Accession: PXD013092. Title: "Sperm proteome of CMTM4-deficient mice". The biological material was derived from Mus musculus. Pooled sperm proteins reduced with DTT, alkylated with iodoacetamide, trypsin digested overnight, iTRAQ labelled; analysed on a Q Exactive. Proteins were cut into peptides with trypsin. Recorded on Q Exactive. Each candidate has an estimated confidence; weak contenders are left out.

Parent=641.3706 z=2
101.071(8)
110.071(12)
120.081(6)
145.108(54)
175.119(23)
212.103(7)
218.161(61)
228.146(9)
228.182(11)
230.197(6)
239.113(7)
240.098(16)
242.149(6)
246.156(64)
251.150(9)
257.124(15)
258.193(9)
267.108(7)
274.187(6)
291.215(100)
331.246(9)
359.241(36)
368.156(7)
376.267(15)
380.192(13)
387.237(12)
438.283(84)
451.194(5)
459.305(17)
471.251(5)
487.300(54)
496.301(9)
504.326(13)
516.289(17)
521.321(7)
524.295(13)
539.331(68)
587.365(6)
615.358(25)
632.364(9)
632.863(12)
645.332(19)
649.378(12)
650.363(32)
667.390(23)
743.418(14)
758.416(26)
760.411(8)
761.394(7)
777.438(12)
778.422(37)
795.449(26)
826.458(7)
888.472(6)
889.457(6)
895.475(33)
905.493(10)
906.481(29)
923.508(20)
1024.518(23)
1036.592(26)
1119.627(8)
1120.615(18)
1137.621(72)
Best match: [iTRAQ4plex]-TLQQQTFK[iTRAQ4plex] (confident)
Modifications: an iTRAQ 4-plex tag on the N-terminus and an iTRAQ 4-plex tag on K8
Formula: C52[13C]6H96N14[15N]2O16
Monoisotopic mass: 1280.7332 Da
Precursor mass error: -5.1 ppm
Stretches of unproven order: none
Assigned peaks:
y1 291.22
y2 438.28
y3 539.33
b1 246.16
a1 218.16
intact tag 145.11
b3 487.30
y5-NH3 778.42
b2 359.24
y4-NH3 650.36
y6-NH3 906.48
y5 795.45
y7 1036.59
b4 615.36
y4 667.39
y6 923.51
a3 459.31
int(QQ) 257.12
b5 743.42
p-NH3++ 632.86
y5-H2O 777.44
y4-H2O 649.38
y6-H2O 905.49
a2 331.25
p-H2O++ 632.36
immonium Q 101.07
b6-H2O 826.46
y3-H2O 521.32
int(LQ) 242.15
a4 587.37
y1-NH3 274.19
immonium F 120.08